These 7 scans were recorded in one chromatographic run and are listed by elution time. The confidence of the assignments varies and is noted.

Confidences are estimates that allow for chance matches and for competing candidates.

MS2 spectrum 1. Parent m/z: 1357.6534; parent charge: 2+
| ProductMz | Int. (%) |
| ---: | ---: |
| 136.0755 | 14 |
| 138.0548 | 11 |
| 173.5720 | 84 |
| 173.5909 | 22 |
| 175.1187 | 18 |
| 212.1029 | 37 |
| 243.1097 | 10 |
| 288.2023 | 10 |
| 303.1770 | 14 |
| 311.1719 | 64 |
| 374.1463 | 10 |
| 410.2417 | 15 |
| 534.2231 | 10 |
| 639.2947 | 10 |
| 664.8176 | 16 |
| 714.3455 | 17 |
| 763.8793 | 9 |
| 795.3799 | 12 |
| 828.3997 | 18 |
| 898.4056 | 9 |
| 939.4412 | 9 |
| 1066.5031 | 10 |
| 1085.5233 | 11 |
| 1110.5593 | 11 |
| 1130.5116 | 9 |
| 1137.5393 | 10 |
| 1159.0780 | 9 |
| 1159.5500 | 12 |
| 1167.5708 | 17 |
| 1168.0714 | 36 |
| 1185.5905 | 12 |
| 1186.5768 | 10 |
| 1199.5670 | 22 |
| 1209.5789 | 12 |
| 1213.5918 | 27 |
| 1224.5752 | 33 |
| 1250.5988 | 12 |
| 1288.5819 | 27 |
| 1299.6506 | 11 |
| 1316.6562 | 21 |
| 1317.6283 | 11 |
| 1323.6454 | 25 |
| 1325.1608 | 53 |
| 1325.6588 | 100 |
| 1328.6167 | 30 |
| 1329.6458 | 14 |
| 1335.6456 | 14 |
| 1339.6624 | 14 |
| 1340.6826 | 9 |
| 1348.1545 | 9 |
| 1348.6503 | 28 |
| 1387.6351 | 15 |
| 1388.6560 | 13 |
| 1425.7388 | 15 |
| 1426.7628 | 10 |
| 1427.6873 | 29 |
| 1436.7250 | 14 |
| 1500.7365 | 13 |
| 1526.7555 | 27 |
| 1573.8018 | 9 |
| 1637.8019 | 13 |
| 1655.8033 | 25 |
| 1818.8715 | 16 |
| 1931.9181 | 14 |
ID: LTTPTYGDLNHLVSATM[+15.9949]SGVTTC[+45.9877]LR picked at isotope +1
Assignment confidence: 90%
Fragment matches: imm Y (136.0755) | y(1) (175.1187) | y(2) (288.2023) | y(5) (639.2947) | y(7) (795.3799) | y(10)-CH4SO (1066.5031) | y(10) (1130.5116) | y(11)-CH4SO (1137.5393) | y(22)-CH4SO(2+) (1167.5708) | y(22)-CH4SO(2+) iso1 (1168.0714) | a(11) (1185.5905) | y(22)(2+) (1199.5670) | b(11) (1213.5918) | y(12)-CH4SO (1224.5752) | y(12) (1288.5819) | y(13)-CH4SO (1323.6454) | parent-CH4SO(2+) (1325.1608) | parent-CH4SO(2+) iso1 (1325.6588) | parent-H2O(2+) (1348.1545) | parent-NH3(2+) (1348.6503) | y(13) (1387.6351) | b(13) (1425.7388) | y(14)-CH4SO (1436.7250) | y(14) (1500.7365) | y(15) (1637.8019)

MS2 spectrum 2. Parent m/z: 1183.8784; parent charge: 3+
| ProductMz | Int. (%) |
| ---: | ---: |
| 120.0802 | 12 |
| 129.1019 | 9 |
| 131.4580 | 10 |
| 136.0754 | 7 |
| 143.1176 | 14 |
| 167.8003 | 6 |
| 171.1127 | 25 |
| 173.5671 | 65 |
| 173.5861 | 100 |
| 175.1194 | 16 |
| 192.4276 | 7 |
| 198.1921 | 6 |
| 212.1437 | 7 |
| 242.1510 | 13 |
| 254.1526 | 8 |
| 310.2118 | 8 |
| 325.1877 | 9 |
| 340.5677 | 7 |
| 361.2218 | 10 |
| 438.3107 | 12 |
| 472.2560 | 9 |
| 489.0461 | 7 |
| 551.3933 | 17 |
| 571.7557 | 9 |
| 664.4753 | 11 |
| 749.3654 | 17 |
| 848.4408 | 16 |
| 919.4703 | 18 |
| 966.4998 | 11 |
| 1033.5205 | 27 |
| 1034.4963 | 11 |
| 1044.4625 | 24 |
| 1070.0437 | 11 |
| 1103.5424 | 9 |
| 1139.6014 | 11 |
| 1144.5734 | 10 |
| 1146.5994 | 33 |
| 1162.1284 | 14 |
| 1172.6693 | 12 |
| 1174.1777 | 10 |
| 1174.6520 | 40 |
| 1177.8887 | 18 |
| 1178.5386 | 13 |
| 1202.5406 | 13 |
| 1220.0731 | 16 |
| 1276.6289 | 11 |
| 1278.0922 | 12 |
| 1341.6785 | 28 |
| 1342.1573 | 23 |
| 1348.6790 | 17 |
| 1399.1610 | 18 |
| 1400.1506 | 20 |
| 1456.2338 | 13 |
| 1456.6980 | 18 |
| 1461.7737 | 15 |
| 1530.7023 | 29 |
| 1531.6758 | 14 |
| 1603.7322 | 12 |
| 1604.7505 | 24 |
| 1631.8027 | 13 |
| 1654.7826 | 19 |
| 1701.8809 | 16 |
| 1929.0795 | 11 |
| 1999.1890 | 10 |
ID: GLATFC[+45.9877]LDKDALRDEYDDLSDLNAVQMESVR picked at isotope +1
Assignment confidence: 90%
Fragment matches: imm F (120.0802) | imm Y (136.0754) | a(2) (143.1176) | b(2) (171.1127) | y(1) (175.1194) | b(3) (242.1510) | b(4)-H2O (325.1877) | y(3) (361.2218) | b(5)-H2O (472.2560) | y(6) (749.3654) | y(7) (848.4408) | y(8) (919.4703) | y(9) (1033.5205) | b(18)(2+) (1044.4625) | y(10) (1146.5994) | parent-NH3(3+) (1177.8887) | y(21)(2+) (1220.0731) | y(24)(2+) (1399.1610) | y(27)(2+) (1603.7322)

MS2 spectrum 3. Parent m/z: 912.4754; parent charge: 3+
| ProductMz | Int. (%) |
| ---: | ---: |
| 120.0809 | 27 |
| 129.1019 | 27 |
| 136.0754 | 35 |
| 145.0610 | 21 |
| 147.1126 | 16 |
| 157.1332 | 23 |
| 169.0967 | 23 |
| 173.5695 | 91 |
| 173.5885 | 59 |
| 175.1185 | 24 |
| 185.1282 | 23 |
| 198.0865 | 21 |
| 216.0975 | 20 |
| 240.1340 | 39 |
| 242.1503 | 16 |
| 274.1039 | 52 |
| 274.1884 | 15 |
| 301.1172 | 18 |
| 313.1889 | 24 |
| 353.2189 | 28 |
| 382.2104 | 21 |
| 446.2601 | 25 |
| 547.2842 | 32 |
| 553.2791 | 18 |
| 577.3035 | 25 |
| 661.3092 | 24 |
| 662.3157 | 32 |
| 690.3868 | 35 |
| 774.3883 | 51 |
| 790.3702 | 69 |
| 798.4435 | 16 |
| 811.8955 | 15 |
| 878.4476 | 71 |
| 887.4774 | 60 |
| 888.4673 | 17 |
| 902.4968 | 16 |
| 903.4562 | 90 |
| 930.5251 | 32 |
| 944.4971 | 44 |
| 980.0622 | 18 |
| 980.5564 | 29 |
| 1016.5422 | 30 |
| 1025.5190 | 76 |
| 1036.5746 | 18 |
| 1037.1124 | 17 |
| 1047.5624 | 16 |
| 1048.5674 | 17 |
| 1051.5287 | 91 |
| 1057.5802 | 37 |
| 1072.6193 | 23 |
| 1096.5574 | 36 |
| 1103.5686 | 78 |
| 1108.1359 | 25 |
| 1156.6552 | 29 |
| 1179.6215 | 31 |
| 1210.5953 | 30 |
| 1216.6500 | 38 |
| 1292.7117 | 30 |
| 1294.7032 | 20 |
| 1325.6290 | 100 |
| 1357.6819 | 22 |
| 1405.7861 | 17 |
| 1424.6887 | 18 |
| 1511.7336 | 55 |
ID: SGEC[+45.9877]PAALVGGINLLLKPNTSVQFMK picked at isotope +2
Assignment confidence: 55%
Close rivals: SGEC[+45.9877]PAALVGGIN[+0.9840]LLLKPNTSVQFMK picked at isotope +1 - 30%
Fragment matches, assuming the first: imm F (120.0809) | y(1)-H2O (129.1019) | b(2) (145.0610) | y(1) (147.1126) | b(3) (274.1039) | y(4) (553.2791) | y(17)(2+) (930.5251) | y(18)(2+) (980.0622) | y(18)(2+) iso1 (980.5564) | y(9) (1051.5287) | y(10) (1179.6215) | y(11) (1292.7117) | y(12) (1405.7861) | b(15)-NH3 (1424.6887)

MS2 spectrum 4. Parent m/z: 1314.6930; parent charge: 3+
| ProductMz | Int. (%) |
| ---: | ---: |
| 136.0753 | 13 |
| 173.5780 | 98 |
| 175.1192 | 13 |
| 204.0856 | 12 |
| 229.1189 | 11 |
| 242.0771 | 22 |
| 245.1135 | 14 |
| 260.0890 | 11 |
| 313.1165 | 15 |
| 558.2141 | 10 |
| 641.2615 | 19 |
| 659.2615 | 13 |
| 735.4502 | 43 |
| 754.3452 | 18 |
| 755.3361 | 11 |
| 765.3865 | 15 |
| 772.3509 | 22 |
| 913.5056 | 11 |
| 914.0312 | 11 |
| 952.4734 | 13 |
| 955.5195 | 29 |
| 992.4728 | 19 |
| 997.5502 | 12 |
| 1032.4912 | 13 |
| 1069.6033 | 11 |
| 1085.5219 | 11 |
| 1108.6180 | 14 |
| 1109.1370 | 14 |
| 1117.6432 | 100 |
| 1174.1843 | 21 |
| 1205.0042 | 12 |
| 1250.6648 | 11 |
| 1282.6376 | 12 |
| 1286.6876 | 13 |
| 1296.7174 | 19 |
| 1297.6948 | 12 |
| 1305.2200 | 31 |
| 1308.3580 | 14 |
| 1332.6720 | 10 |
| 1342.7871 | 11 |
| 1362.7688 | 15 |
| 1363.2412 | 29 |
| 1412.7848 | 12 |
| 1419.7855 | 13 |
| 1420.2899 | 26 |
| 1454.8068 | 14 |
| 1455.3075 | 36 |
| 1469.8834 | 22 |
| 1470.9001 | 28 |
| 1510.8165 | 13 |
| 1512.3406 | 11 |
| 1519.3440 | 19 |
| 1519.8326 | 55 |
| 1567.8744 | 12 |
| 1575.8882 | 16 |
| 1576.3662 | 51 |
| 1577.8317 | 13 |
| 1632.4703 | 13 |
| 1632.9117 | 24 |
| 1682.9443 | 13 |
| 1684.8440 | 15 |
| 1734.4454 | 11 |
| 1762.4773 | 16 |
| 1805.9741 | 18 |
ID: DGSASGTTLLEALDC[+45.9877]ILPPTRPTDKPLRLPLQDVYK picked at isotope +2
Assignment confidence: 60%
Fragment matches: imm Y (136.0753) | b(3)-H2O (242.0771) | b(3) (260.0890) | b(4)-H2O (313.1165) | b(7)-H2O (558.2141) | b(8)-H2O (659.2615) | y(12)(2+) (735.4502) | b(9)-H2O (772.3509) | b(11) (1032.4912) | b(12)-H2O (1085.5219) | y(19)-NH3(2+) (1109.1370) | y(19)(2+) (1117.6432) | y(20)(2+) (1174.1843) | y(22)-NH3(2+) (1296.7174) | y(22)(2+) (1305.2200) | parent-NH3(3+) (1308.3580) | y(25)(2+) (1454.8068) | y(25)(2+) iso1 (1455.3075) | y(12) (1469.8834) | y(26)-NH3(2+) (1510.8165) | y(26)(2+) (1519.3440) | y(26)(2+) iso1 (1519.8326) | y(13)-NH3 (1567.8744) | y(27)(2+) (1575.8882) | y(29)(2+) (1682.9443)

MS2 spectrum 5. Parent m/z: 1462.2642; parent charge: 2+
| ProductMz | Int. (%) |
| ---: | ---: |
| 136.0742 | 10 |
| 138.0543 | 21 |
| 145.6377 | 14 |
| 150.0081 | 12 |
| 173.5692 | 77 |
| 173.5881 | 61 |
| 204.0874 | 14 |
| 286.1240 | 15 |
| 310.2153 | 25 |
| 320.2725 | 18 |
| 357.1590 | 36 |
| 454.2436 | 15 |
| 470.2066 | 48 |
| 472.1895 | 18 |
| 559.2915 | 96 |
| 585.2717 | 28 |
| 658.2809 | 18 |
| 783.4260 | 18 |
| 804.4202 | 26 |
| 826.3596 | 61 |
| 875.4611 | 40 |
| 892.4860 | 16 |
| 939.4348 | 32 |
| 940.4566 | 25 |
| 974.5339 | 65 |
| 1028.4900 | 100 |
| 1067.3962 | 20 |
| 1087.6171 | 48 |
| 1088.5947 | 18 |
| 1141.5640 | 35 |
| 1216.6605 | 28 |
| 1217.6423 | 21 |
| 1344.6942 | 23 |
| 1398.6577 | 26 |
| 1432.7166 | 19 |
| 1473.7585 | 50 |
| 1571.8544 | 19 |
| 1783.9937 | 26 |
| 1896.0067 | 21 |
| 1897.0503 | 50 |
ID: HVPEEVLAVLEQEPIVLPAWDPMGALA
Assignment confidence: 90%
Fragment matches: int PMG (286.1240) | int PIV (310.2153) | int PMGA (357.1590) | int PAWD (470.2066) | y(6) (559.2915) | b(7) (804.4202) | b(8) (875.4611) | b(9) (974.5339) | y(10) (1028.4900) | b(10) (1087.6171) | y(11) (1141.5640) | b(11) (1216.6605) | b(13) (1473.7585)

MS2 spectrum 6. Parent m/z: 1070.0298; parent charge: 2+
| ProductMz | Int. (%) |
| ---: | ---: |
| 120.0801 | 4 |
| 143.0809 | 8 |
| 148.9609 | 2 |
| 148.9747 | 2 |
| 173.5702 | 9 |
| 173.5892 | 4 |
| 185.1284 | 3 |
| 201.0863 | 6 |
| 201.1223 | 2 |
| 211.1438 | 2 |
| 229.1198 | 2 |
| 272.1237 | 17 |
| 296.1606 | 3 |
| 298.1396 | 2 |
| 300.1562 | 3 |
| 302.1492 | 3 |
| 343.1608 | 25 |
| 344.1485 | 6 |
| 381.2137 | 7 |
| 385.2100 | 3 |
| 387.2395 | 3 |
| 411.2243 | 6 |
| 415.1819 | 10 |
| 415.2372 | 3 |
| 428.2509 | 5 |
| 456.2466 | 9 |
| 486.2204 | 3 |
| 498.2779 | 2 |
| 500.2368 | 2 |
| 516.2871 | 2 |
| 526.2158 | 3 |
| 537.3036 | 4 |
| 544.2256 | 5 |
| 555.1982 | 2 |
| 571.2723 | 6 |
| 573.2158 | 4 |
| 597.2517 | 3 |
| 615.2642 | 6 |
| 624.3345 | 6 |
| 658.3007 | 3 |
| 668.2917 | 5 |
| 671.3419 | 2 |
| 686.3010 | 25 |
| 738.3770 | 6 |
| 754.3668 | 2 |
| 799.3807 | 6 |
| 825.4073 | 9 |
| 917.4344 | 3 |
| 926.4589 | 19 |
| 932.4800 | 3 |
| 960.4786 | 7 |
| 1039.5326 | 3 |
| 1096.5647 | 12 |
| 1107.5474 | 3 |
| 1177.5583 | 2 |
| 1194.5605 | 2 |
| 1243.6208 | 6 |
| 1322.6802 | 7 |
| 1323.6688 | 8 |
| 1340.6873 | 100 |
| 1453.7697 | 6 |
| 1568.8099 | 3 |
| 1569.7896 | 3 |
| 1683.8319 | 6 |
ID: AAEAIDDIPFGITSNSGVFSK
Assignment confidence: 99%
Fragment matches: imm F (120.0801) | b(2) (143.0809) | int AI (185.1284) | int AE (201.0863) | int ID-CO (201.1223) | int IP (211.1438) | int ID (229.1198) | b(3) (272.1237) | int AID (300.1562) | int PFG (302.1492) | b(4) (343.1608) | y(3) (381.2137) | int AEAI (385.2100) | int AIDD (415.1819) | int IPFG (415.2372) | a(5) (428.2509) | b(5) (456.2466) | y(5) (537.3036) | b(6) (571.2723) | y(6) (624.3345) | a(7) (658.3007) | b(7)-H2O (668.2917) | b(7) (686.3010) | y(7) (738.3770) | b(8) (799.3807) | y(8) (825.4073) | y(9) (926.4589) | y(10) (1039.5326) | y(11) (1096.5647) | y(12) (1243.6208) | y(13)-H2O (1322.6802) | y(13)-NH3 (1323.6688) | y(13) (1340.6873) | y(14) (1453.7697) | y(15) (1568.8099) | y(16) (1683.8319)

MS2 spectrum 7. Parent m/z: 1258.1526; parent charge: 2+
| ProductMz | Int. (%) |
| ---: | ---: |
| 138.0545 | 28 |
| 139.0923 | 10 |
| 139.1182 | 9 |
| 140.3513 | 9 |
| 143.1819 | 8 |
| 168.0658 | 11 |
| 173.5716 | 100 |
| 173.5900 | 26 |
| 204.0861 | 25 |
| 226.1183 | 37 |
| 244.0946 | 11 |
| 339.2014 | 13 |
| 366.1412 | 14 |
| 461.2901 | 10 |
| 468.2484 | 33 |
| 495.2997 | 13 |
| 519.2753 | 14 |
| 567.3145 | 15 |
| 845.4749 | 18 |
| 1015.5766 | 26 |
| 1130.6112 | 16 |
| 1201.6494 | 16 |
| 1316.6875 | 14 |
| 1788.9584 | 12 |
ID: GVPQIEVTFDIDAN[+0.9840]GILNVSAVDK
Assignment confidence: 90%
Fragment matches: int AN[+0.9840]G (244.0946) | int PQIE (468.2484) | b(5) (495.2997) | y(5) (519.2753) | int PQIEV (567.3145) | y(8) (845.4749) | y(10) (1015.5766) | y(11) (1130.6112) | y(12) (1201.6494) | y(13) (1316.6875)

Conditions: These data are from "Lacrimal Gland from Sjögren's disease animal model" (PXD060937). Taxon: Mus musculus. The study compares the lacrimal gland proteome of a mouse model of Sjögren's disease and aqueous-deficient dry eye with wild-type control mice. Lacrimal glands from 38-week-old male NOD-derived NOR/LtJ mice and age- and sex-matched BALB/c controls were analysed by label-free quantitative proteomics. The protein sample was treated with trypsin for digestion. Mass spectrometer Orbitrap Fusion ETD, fragmentation HCD.